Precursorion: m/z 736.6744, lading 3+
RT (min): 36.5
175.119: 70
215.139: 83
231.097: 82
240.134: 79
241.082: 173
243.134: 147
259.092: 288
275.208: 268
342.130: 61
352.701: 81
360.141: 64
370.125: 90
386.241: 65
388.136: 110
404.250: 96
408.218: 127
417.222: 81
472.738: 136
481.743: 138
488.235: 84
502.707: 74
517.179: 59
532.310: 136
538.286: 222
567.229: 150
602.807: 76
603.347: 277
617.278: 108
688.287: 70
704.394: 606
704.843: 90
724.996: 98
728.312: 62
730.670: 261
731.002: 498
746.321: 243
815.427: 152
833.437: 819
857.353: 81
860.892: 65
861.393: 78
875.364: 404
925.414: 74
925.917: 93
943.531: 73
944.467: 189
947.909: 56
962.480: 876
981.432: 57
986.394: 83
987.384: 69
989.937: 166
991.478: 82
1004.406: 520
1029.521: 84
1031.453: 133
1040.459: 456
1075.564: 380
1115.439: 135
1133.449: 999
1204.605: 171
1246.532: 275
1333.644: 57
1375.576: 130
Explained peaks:
* 215.139 = internal EL-CO
* 231.097 = internal TE
* 241.082 = internal EE-H2O
* 243.134 = internal EL
* 259.092 = internal EE
* 275.208 = y2
* 342.130 = internal TEE-H2O
* 352.701 = y6²⁺
* 360.141 = internal TEE
* 370.125 = internal EEE-H2O
* 386.241 = y3-H2O
* 388.136 = internal EEE
* 404.250 = y3
* 408.218 = y7-H2O²⁺
* 417.222 = y7²⁺
* 472.738 = y8-H2O²⁺
* 481.743 = y8²⁺
* 488.235 = b4
* 502.707 = b8²⁺
* 517.179 = internal EEEE
* 532.310 = y4
* 538.286 = y9²⁺
* 567.229 = b9²⁺
* 602.807 = y10²⁺
* 603.347 = y5
* 617.278 = b5
* 688.287 = b11²⁺
* 704.394 = y6
* 728.312 = b6-H2O
* 730.670 = parent-H2O³⁺
* 731.002 = parent-NH3³⁺
* 746.321 = b6
* 815.427 = y7-H2O
* 833.437 = y7
* 857.353 = b7-H2O
* 860.892 = y14²⁺
* 861.393 = y14²⁺ 13C
* 875.364 = b7
* 925.414 = y15²⁺
* 925.917 = y15²⁺ 13C
* 944.467 = y8-H2O
* 962.480 = y8
* 986.394 = b8-H2O
* 987.384 = b8-NH3
* 989.937 = y16²⁺
* 1004.406 = b8
* 1031.453 = b17²⁺
* 1040.459 = y17²⁺
* 1075.564 = y9
* 1115.439 = b9-H2O
* 1133.449 = b9
* 1204.605 = y10
* 1246.532 = b10
* 1333.644 = y11
* 1375.576 = b11
Assignment: KTEEEEEEELEETAQEKK
How sure: 99%
Mods: none | Formula: C90H146N22O42 | Monoisotopic mass: 2206.9965 Da | Error: +2.2 ppm | Bond coverage: 17 of 17 | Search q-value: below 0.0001

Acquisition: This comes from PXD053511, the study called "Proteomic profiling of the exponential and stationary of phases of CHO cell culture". The biological material was derived from Cricetulus griseus. Sample details: strain: CHO-K1GS (non-antibody producing); material: cell pellet; medium: CD FortiCHO with 4 mM L-glutamine; treatment: cycloheximide before harvest; dose: 100 µg/ml for 5 min; time: 96 h (exponential phase). enzyme=trypsin. Spectra were acquired by HCD fragmentation; the instrument was Orbitrap Eclipse.